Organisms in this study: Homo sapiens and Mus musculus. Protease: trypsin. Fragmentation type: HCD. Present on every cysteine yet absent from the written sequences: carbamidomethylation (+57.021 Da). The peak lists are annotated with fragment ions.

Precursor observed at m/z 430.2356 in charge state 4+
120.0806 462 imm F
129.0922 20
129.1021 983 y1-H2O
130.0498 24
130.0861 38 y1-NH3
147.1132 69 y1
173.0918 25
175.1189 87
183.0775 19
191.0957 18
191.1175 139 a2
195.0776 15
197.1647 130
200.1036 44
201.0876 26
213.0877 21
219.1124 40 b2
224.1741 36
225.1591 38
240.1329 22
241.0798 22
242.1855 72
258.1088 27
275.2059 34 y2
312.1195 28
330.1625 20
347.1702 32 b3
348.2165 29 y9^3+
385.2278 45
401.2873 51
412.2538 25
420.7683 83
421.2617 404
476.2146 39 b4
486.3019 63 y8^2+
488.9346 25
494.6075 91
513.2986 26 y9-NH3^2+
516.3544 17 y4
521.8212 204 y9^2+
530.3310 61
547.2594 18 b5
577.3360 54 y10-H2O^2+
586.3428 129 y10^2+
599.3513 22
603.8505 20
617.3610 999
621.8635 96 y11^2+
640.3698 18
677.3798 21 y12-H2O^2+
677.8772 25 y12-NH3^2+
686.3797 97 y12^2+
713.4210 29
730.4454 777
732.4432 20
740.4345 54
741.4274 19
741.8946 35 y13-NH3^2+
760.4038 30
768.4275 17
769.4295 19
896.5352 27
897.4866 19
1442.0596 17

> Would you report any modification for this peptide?
No, none to report.

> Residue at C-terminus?
Lysine (K).

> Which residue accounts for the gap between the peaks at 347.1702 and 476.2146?
The separation is 129.0444, consistent with glutamate (E) at residue mass 129.0426.

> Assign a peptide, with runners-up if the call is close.
FAQEAEAARVELQKK
How sure: very high, 99%

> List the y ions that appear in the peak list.
y1, y2, y4, y8, y9, y10, y11 and y12.

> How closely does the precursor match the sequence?
Taking 430.2362 as the calculated m/z, the error equals -1.5 ppm.

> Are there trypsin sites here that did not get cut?
No cut occurred after R9 and K14, so the count is 2.